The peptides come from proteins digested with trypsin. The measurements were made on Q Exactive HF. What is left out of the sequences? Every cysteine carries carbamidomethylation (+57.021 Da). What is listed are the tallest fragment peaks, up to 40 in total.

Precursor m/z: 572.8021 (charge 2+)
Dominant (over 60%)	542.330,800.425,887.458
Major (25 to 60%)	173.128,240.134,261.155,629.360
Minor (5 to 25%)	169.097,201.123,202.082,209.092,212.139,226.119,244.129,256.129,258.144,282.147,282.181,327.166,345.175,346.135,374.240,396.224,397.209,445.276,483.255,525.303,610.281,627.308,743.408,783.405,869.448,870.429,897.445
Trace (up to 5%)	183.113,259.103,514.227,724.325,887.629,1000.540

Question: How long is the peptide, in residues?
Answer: It contains 12 residues.

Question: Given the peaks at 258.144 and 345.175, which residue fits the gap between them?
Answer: The gap equals 87.031 and corresponds to serine (S), which has a residue mass of 87.032.

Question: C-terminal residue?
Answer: K = lysine.

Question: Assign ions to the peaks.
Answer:
169.097	internal-PA
173.128	internal-SL-CO
183.113	internal-SL-H2O
201.123	internal-SL
202.082	internal-NS
240.134	b3-H2O
244.129	y2-NH3
256.129	internal-SPA
258.144	b3
259.103	internal-SGN
261.155	y2
282.181	internal-PAL
327.166	b4-H2O
345.175	b4
346.135	internal-SGNS
374.240	y3
396.224	internal-PALN
445.276	y4
525.303	y5-NH3
542.330	y5
629.360	y6
743.408	y7
783.405	y8-NH3
800.425	y8
869.448	y9-H2O
870.429	y9-NH3
887.458	y9
1000.540	y10

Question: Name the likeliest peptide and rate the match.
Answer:
  GSLSGNSPALNK | confident

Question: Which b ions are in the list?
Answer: b3 and b4.